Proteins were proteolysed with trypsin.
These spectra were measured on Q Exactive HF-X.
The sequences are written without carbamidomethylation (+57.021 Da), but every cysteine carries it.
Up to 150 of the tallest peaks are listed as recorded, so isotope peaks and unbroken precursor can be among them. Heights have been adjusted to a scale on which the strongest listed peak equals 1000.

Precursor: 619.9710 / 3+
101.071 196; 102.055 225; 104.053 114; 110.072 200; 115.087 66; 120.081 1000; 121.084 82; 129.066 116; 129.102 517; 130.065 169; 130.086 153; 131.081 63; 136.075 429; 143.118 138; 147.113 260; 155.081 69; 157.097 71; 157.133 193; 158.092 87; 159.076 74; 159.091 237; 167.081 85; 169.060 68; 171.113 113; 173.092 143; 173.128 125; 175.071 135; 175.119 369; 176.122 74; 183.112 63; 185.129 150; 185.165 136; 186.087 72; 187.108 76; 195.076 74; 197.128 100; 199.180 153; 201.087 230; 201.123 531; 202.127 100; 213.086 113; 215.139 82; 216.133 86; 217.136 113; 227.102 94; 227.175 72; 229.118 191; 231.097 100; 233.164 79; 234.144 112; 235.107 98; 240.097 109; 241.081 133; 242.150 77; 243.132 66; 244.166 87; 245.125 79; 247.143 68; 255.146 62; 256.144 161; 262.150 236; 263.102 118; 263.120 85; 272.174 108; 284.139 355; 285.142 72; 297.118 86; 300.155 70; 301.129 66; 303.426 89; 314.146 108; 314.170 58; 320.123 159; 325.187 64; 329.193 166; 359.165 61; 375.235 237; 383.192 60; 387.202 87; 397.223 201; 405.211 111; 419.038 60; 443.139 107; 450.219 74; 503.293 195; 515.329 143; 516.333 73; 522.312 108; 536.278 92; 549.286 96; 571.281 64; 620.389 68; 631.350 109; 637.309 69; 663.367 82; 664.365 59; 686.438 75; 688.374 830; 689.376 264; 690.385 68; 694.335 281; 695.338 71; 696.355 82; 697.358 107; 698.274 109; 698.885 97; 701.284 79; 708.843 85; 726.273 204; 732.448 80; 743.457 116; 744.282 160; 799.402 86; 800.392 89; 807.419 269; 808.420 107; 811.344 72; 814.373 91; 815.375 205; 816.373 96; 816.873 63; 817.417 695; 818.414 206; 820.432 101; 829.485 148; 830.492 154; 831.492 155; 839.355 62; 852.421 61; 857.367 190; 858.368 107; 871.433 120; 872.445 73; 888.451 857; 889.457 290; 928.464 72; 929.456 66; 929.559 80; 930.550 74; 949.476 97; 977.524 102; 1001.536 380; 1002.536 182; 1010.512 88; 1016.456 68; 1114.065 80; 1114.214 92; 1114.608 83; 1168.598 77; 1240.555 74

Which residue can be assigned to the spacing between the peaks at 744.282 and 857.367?
The match is leucine or isoleucine (L/I): gap 113.085, residue mass 113.084.

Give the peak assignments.
101.071: immonium Q; 102.055: a1; 158.092: y1-17; 159.091: immonium W; 175.119: y1; 176.122: y1+i; 231.097: a2; 241.081: b2-18; 245.125: y2-17; 262.150: y2; 314.146: internal-GQQ; 314.170: internal-LAE; 375.235: y3; 397.223: internal-PWL; 443.139: b4-18; 503.293: y4; 631.350: y5; 688.374: y6; 689.376: y6+i; 690.385: y6+2i; 726.273: b6-18; 744.282: b6; 799.402: y7-18; 800.392: y7-17; 817.417: y7; 818.414: y7+i; 839.355: b7-18; 857.367: b7; 858.368: b7+i; 871.433: y8-17; 888.451: y8; 889.457: y8+i; 929.456: precursor(2+); 1001.536: y9; 1002.536: y9+i

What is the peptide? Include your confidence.
* EEDSPWLLAEGQQLSR	0.99
Probably co-isolated: FDGILGMAYPR (2+, m/z 620.31): 263.102: b2; 320.123: b3; 637.309: y5; 694.335: y6; 807.419: y7; 977.524: y9